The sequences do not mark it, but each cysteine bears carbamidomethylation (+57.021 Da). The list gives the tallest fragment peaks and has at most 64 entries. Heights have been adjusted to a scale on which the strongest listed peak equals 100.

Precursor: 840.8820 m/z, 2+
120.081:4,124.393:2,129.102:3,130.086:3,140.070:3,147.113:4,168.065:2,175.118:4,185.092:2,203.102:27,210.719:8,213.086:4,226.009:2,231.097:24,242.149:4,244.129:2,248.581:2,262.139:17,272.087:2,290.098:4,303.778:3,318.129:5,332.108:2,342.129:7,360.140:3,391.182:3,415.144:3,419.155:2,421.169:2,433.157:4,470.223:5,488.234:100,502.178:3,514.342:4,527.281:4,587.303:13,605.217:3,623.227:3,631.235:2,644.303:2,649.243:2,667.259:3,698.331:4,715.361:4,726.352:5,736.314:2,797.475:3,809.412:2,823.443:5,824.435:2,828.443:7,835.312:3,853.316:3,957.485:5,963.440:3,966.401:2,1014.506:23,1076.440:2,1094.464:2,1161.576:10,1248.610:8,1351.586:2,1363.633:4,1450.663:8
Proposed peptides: {"TESDSFGEIQVPEDK": 0.99}
PTMs: none | Chemical formula: C71H109N17O30 | Calculated mass: 1679.7526 Da | Mass error: -1.9 ppm | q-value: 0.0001 | Protein: fumarate hydratase (LOC116294387, A0A6P8HN98) | Measured neutral mass: 1679.749 Da | Stretches of unproven order: T1-E2
What each peak is:
120.081:4 "imm(F)",124.393:2 "?",129.102:3 "y1-H2O",130.086:3 "y1-NH3",140.070:3 "?",147.113:4 "y1",168.065:2 "?",175.118:4 "?",185.092:2 "?",203.102:27 "a2",210.719:8 "?",213.086:4 "b2-H2O",226.009:2 "?",231.097:24 "b2",242.149:4 "IQ internal",244.129:2 "y2-H2O",248.581:2 "?",262.139:17 "y2",272.087:2 "SDS-H2O internal",290.098:4 "SDS internal",303.778:3 "?",318.129:5 "b3",332.108:2 "ESD internal",342.129:7 "PED internal",360.140:3 "?",391.182:3 "y3",415.144:3 "b4-H2O",419.155:2 "?",421.169:2 "SFGE internal",433.157:4 "b4",470.223:5 "y4-H2O",488.234:100 "y4",502.178:3 "b5-H2O",514.342:4 "?",527.281:4 "?",587.303:13 "y5",605.217:3 "?",623.227:3 "?",631.235:2 "?",644.303:2 "?",649.243:2 "b6-H2O",667.259:3 "b6",698.331:4 "y6-NH3",715.361:4 "y6",726.352:5 "?",736.314:2 "?",797.475:3 "?",809.412:2 "?",823.443:5 "?",824.435:2 "?",828.443:7 "y7",835.312:3 "b8-H2O",853.316:3 "b8",957.485:5 "y8",963.440:3 "?",966.401:2 "b9",1014.506:23 "y9",1076.440:2 "b10-H2O",1094.464:2 "b10",1161.576:10 "y10",1248.610:8 "y11",1351.586:2 "?",1363.633:4 "y12",1450.663:8 "y13"

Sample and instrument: Sample origin: Actinia fragacea. Conditions of this sample: material: nematocysts; extract: SDT buffer protein extract, trypsin digest. Proteins were proteolysed with trypsin. The instrument used was Q Exactive HF.